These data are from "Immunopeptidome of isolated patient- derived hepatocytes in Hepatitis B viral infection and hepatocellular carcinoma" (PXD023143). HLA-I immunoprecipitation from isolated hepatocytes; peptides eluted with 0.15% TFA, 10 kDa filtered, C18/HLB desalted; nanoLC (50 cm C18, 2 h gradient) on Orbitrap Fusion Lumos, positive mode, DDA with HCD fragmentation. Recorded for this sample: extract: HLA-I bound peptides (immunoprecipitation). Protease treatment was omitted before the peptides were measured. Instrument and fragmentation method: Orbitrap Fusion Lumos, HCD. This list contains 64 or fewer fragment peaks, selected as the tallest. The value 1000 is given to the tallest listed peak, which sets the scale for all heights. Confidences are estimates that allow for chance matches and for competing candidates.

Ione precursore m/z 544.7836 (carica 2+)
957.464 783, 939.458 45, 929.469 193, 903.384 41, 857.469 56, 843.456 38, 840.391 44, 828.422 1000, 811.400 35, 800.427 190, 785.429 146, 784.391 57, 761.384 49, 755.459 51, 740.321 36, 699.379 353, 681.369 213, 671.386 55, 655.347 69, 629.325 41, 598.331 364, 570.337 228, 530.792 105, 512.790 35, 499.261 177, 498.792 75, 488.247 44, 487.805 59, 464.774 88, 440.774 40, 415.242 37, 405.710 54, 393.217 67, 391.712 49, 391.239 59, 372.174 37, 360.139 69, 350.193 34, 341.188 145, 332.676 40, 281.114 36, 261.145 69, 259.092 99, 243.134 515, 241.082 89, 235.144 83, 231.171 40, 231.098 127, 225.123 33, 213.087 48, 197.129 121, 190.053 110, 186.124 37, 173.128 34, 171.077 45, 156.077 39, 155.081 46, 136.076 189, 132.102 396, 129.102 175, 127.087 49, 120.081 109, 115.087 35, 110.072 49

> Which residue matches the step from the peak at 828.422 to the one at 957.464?
The spacing of 129.042 matches glutamate (E), whose residue mass is 129.043.

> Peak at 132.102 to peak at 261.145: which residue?
gap=129.043; residue=glutamate (E); residue mass=129.043

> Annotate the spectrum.
132.102: y1 +L | 261.145: y2 +E | 499.261: b4 | 598.331: b5 +V | 699.379: b6 +T | 350.193: b6++ | 828.422: b7 +E | 957.464: b8 +E | 243.134: y2-H2O | 372.174: y3-H2O | 681.369: b6-H2O | 341.188: b6-H2O++ | 811.400: b7-NH3 | 405.710: b7-H2O++ | 939.458: b8-H2O | 570.337: a5 | 671.386: a6 | 800.427: a7 | 929.469: a8 | 213.087: int(TE-H2O) | 231.098: int(TE) | 241.082: int(EE-H2O) | 259.092: int(EE) | 360.139: int(TEE)

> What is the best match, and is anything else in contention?
DRLNVTEEL
ID confidence: 99%

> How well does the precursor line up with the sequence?
By calculation the m/z is 544.7828, which means an error of +1.6 ppm.

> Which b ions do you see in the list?
b4, b5, b6, b7 and b8.